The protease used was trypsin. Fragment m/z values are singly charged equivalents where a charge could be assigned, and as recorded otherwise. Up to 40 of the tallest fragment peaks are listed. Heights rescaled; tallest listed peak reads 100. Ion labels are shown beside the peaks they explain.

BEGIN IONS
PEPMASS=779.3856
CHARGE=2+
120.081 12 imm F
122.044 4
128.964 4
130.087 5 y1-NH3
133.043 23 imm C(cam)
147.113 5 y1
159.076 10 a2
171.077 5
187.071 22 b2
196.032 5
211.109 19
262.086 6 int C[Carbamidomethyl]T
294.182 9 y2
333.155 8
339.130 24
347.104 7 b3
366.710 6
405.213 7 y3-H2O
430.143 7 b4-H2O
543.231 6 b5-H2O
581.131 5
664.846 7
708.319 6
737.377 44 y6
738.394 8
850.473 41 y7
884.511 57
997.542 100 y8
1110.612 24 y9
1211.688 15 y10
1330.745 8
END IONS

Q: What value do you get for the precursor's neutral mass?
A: 1556.757 Da, i.e. (m/z − 1.00728) × 2.

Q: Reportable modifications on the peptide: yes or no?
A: Yes, carbamidomethylation on C3.

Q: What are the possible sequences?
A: DAC[Carbamidomethyl]TLFISNLEFK, 0.99

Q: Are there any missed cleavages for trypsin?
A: Zero.

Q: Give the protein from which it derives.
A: Squamous cell carcinoma antigen recognized by T-cells 3 isoform X1 (LOC118274645, A0A9R0DCK6, Spodoptera frugiperda), residues 668 to 680 (shared; other genes: 1).

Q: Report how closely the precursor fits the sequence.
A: That is an error of +1.4 ppm, since the calculated m/z is 779.3845.